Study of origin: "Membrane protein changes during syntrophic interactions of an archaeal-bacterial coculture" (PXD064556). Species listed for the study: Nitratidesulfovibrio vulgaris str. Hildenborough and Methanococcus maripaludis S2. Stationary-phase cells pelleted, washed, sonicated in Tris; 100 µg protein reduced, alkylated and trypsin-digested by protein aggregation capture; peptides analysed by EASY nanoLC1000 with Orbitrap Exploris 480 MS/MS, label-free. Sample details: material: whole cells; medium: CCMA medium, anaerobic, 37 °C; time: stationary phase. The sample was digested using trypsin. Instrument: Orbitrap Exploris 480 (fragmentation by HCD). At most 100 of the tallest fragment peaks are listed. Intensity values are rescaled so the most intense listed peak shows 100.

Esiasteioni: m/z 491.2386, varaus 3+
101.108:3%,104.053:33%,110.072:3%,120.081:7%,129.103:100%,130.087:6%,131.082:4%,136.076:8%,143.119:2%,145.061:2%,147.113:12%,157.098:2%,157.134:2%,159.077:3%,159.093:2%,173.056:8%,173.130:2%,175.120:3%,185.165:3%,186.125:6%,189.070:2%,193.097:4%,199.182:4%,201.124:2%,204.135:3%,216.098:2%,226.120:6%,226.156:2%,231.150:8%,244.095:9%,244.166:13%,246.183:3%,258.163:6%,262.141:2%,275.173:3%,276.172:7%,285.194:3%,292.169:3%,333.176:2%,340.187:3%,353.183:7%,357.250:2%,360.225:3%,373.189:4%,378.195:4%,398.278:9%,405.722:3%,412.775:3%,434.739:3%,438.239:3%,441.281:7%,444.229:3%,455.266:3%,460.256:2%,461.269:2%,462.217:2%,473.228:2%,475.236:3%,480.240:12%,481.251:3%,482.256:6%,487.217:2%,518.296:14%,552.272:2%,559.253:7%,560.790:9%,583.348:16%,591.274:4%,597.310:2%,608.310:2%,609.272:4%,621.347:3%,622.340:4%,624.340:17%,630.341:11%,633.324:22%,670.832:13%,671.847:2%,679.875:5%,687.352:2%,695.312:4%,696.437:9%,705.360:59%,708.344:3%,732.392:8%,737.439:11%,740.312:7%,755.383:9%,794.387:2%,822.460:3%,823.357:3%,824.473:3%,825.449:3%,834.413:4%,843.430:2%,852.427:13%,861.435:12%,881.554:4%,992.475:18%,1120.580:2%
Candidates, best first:
  MGYKMEVDGTNVK (0.99)
PTMs: none; Formula: C62H102N16O21S2; Monoisotopic mass: 1470.6847 Da; Share of listed intensity explained: 40%; Bonds covered: 12 of 12; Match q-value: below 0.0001; Protein match: UPF0033 domain-containing protein (MMP1634, Q6LWS2); Residues: 64-76; Species: Methanococcus maripaludis; Neutral mass: 1470.694 Da; Order taken from the database: none
Fragment annotation:
- y1, 147.113
- y2, 246.183
- y3, 360.225
- y4, 461.269
- y5, 518.296
- y6, 633.324
- y7, 732.392
- y8, 861.435
- y9, 992.475
- y10, 1120.580
- y10(2+), 560.790
- y12(2+), 670.832
- b2, 189.070
- b6, 740.312
- y1-H2O, 129.103
- y1-NH3, 130.087
- y8-H2O, 843.430
- y10-NH3(2+), 552.272
- b4-H2O, 462.217
- imm(K), 101.108
- imm(M), 104.053
- imm(Y), 136.076
Looks chimeric with: VGKLPEIPK/2 at m/z 490.81, with b2 157.098, y2 244.166, b3 285.194, y3 357.250, b4 398.278, y5 583.348, y6 696.437, y8 881.554